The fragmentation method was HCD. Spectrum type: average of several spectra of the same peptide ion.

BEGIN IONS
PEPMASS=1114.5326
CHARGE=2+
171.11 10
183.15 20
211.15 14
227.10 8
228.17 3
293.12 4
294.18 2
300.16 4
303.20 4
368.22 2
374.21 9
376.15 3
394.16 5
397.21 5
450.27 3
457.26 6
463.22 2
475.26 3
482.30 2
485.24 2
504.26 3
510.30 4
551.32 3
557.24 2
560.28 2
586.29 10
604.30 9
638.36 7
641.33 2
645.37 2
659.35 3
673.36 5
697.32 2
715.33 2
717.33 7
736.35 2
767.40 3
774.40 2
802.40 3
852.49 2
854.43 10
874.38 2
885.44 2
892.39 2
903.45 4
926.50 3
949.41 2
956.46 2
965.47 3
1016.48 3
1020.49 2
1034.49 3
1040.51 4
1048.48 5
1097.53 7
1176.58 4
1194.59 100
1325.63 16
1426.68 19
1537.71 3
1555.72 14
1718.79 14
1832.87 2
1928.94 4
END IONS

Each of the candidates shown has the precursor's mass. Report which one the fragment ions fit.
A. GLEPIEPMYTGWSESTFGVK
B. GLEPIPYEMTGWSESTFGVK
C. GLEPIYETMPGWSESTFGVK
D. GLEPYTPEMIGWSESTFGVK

Answer: C

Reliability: high
Matched peaks: y11 (1194.59) | PI-CO internal (183.15) | y13 (1426.68) | y12 (1325.63) | y15 (1718.79) | PI internal (211.15) | y14 (1555.72) | y8 (854.43) | b2 (171.11) | PIYET internal (604.30) | PIY internal (374.21) | EP internal (227.10) | y6 (638.36) | y10 (1097.53) | b6 (673.36) | b4 (397.21) | YET internal (394.16) | b5 (510.30) | YE internal (293.12) | y17 (1928.94) | y11-H2O (1176.58) | b8 (903.45) | b3 (300.16) | y3 (303.20) | y9 (1040.51) | b7 (802.40) | b9 (1034.49) | b9-H2O (1016.48) | y4 (450.27) | YET-H2O internal (376.15) | y5 (551.32) | y7 (767.40) | y14-H2O (1537.71) | y2-H2O (228.17) | a6 (645.37) | b8-H2O (885.44) | a5 (482.30) | a7 (774.40) | PGWSE internal (557.24) | y17-NH3++ (956.46) | y18-H2O++ (1020.49)